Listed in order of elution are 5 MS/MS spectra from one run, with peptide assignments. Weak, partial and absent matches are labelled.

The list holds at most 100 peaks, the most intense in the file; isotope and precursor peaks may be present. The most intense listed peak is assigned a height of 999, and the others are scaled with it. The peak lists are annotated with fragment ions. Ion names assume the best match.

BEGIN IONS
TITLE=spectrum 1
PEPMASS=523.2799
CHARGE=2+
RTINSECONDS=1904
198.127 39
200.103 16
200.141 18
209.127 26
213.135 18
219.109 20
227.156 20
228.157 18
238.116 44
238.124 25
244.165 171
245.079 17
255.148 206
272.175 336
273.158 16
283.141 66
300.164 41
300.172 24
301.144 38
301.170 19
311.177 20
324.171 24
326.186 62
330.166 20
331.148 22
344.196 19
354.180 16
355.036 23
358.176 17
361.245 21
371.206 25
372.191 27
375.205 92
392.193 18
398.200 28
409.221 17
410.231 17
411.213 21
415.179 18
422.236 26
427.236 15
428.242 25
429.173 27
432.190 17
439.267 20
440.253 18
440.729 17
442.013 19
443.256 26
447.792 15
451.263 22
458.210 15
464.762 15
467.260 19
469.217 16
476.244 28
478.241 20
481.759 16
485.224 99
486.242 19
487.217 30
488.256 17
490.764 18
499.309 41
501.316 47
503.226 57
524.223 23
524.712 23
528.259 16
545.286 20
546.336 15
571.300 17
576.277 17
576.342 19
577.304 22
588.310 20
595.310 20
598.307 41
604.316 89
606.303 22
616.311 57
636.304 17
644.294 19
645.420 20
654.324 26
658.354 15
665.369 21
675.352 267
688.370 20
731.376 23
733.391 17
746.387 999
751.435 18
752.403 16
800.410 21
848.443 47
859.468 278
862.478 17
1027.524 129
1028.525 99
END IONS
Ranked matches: unassigned

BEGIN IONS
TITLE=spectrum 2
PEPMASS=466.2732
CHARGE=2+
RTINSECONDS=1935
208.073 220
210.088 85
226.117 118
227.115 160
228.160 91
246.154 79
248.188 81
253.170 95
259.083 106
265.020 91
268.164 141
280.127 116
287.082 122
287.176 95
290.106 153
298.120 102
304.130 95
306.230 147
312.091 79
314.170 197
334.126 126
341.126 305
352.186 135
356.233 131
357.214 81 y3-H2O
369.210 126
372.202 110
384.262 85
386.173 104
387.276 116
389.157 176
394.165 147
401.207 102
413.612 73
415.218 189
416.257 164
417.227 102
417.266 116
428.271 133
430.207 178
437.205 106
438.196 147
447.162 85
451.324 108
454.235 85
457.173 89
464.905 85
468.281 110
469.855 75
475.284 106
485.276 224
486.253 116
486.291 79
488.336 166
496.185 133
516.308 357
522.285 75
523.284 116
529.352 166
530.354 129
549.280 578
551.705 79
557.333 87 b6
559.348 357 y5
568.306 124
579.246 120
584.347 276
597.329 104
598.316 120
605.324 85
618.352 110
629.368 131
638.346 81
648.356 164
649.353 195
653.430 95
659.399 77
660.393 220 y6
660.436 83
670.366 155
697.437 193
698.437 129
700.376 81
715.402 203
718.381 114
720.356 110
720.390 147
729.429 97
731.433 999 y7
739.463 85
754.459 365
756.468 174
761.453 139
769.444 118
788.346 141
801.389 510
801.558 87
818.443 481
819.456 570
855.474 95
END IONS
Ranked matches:
1. SLATALEVK (tentative, 60%)

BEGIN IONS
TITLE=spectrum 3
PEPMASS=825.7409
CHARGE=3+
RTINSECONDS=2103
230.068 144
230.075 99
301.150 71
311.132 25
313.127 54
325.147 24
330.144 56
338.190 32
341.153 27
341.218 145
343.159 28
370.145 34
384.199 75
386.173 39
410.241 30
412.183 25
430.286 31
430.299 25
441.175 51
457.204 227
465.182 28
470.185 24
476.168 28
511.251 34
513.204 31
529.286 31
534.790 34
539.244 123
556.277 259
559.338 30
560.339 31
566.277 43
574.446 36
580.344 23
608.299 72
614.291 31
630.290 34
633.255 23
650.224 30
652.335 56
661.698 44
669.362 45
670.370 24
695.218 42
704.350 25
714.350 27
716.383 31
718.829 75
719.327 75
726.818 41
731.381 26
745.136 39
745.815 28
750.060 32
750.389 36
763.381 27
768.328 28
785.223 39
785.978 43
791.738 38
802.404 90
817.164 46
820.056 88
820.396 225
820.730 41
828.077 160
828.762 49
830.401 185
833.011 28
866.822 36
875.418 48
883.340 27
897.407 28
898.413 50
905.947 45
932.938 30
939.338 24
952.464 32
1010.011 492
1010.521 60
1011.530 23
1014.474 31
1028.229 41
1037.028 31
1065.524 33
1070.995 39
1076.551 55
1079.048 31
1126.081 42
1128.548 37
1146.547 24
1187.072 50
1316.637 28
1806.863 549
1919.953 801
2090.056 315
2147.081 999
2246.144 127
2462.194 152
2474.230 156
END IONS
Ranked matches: no peptide assigned

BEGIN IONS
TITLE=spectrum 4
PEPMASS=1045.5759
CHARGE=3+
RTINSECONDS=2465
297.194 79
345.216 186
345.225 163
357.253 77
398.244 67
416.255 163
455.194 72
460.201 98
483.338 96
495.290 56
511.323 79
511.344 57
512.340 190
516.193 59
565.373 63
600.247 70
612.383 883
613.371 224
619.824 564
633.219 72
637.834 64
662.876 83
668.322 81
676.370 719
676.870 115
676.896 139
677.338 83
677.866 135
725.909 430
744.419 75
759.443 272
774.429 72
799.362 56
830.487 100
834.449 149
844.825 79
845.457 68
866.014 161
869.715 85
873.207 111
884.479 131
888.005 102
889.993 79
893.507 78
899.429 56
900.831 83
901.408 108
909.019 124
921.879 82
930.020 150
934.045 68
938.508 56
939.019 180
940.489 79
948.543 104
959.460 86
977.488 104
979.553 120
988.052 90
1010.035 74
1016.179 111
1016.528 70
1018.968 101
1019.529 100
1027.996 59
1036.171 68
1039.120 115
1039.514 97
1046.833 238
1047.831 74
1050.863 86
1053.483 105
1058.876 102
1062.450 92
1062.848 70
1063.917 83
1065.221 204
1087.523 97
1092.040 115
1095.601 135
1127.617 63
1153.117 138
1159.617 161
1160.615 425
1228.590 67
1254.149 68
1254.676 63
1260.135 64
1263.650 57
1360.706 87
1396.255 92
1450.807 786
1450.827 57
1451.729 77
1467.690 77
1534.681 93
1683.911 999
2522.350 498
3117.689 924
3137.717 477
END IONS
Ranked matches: unassigned
Some peaks fit a peptide that may have been co-isolated: RAVLAPGTQTENLVPVQTVNTNAFPVAGIR (3+, m/z 1045.24): 345.23 y3, 612.38 y6, 830.49 y8, 1159.62 y11, 1450.81 b14, 1683.91 y16, 2522.35 b24

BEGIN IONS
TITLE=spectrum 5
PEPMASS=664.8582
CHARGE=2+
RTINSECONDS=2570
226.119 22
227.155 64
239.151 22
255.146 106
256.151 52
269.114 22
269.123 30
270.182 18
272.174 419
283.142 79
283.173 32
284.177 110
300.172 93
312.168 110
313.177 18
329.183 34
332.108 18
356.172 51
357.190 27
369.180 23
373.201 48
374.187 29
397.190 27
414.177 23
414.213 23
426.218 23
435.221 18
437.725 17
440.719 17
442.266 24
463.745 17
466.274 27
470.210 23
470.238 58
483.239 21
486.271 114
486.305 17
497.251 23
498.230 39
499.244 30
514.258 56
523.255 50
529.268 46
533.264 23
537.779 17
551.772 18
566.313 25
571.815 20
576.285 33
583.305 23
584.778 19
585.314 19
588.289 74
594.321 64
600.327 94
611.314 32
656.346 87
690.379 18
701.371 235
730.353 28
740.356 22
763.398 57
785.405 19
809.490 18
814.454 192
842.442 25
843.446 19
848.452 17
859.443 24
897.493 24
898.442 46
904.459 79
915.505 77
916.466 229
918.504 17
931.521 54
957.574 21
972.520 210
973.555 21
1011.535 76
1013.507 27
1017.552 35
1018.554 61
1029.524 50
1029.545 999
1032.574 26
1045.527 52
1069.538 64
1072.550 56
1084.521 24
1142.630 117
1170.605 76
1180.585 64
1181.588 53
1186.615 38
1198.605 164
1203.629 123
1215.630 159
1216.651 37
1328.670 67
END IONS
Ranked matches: unassigned

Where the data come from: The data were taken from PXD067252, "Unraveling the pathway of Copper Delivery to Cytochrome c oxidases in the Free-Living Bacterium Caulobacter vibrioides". Sample origin: Caulobacter vibrioides NA1000. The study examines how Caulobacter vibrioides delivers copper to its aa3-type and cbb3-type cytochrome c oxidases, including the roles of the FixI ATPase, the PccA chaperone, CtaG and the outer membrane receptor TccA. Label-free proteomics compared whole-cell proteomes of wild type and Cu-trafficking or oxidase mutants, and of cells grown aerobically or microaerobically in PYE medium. Conditions of this sample: strain: NA1000; material: whole cells. The enzyme used for digestion was trypsin. Mass spectrometer used: timsTOF Pro.